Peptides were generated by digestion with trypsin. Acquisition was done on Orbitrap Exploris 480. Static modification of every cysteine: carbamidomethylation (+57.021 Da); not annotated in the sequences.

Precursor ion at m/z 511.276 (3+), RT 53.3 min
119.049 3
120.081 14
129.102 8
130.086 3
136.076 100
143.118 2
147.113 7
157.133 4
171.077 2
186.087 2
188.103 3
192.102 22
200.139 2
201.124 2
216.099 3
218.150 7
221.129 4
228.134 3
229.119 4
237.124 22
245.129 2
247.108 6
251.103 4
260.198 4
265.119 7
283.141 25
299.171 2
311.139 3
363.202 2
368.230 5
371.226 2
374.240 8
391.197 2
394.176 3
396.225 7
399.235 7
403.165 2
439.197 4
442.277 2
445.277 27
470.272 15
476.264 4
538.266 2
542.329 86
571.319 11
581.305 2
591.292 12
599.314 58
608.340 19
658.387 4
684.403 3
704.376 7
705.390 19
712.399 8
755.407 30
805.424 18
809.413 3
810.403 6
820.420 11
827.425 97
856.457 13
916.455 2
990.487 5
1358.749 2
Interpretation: RIEAELDYPGQIK
Confidence in the match: 0.99
Monoisotopic mass: 1530.8042 Da; Cleavages seen: 9 of 12; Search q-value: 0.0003; Neutral mass: 1530.806 Da
Annotation: 129.102 (y1-H2O); 130.086 (y1-NH3); 136.076 (Y immonium); 147.113 (y1); 186.087 (int(GQ)); 201.124 (int(LD-CO)); 229.119 (int(LD)); 260.198 (y2); 283.141 (int(PGQ)); 299.171 (int(GQI)); 371.226 (y3-NH3); 396.225 (int(PGQI)); 399.235 (b3); 442.277 (a4); 445.277 (y4); 470.272 (b4); 542.329 (y5); 571.319 (a5); 581.305 (b5-H2O); 599.314 (b5); 684.403 (a6); 705.390 (y6); 712.399 (b6); 809.413 (b7-H2O); 810.403 (b7-NH3); 820.420 (y7); 827.425 (b7); 990.487 (b8)
Likely interfering peptide: YTFYAGVAK (2+), giving 218.150 (y2); 265.119 (b2); 374.240 (y4); 608.340 (y6); 755.407 (y7); 856.457 (y8)